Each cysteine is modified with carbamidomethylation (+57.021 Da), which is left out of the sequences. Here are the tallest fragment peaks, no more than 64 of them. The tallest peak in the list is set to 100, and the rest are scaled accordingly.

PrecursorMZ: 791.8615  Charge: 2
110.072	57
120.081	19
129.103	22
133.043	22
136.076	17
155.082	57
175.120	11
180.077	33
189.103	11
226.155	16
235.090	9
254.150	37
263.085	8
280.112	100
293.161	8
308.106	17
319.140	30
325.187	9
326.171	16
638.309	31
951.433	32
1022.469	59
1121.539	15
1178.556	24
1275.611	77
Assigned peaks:
175.12 → y1 +R
951.43 → y9
1022.47 → y10 +A
1121.54 → y11 +V
1178.56 → y12 +G
1275.61 → y13 +P
638.31 → y13^2+
308.11 → b2 +CF
133.04 → a1
280.11 → a2
155.08 → int. PG
254.15 → int. PGV
325.19 → int. PGVA
120.08 → immonium F
Match: CFPGVACTQTASGAR
Assignment confidence: fairly high
PTMs: only the fixed ones; Chemical formula: C64H103N21O22S2; Mass error: +3.6 ppm; Explained intensity: 69%; Bonds covered: 6 of 14; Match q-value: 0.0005; Protein match: Cartilage oligomeric matrix protein (COMP, F6U3D3); Residues: 100-114; Species: Equus caballus; Observed mass: 1581.708 Da; Termini: one end was not made by the enzyme

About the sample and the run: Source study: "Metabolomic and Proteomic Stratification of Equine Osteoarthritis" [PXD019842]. The material is from Equus caballus. Sample details: material: synovial fluid; extract: ProteoMiner depleted. Digest: trypsin. The data come from Q Exactive.